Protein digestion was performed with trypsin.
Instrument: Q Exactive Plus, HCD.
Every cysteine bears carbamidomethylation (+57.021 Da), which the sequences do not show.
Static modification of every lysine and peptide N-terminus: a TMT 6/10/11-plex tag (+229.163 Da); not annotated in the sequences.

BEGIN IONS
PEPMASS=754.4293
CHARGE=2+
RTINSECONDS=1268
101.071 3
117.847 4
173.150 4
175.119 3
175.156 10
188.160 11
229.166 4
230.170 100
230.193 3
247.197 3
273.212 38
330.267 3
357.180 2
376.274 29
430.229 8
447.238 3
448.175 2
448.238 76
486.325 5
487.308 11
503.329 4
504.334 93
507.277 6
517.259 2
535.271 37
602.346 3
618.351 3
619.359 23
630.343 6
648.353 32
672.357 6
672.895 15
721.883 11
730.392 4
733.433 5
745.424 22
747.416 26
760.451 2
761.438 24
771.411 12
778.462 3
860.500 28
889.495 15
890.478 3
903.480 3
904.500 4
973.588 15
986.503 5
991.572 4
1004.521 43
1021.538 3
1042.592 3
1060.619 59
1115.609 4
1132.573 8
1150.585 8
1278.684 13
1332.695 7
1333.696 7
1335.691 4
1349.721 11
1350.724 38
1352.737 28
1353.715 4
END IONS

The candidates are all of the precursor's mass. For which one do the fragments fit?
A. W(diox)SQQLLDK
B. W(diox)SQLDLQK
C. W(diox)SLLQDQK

C, peptide W(diox)SLLQDQK. b and y ion matches: 6 for A, 8 for B and 14 for C.

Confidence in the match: probable
Fragment assignments:
230.17	intact tag
504.33	y2
448.24	b1
1060.62	y7
1004.52	b6
535.27	b2
648.35	b3
376.27	y1
860.50	y5
747.42	y4
761.44	b4
619.36	y3
745.42	precursor-H2O(2+)
889.50	b5
973.59	y6
487.31	y2-NH3
1132.57	b7
630.34	b3-H2O
507.28	a2
486.33	y2-H2O
986.50	b6-H2O
730.39	y4-NH3
101.07	Imm-Q
517.26	b2-H2O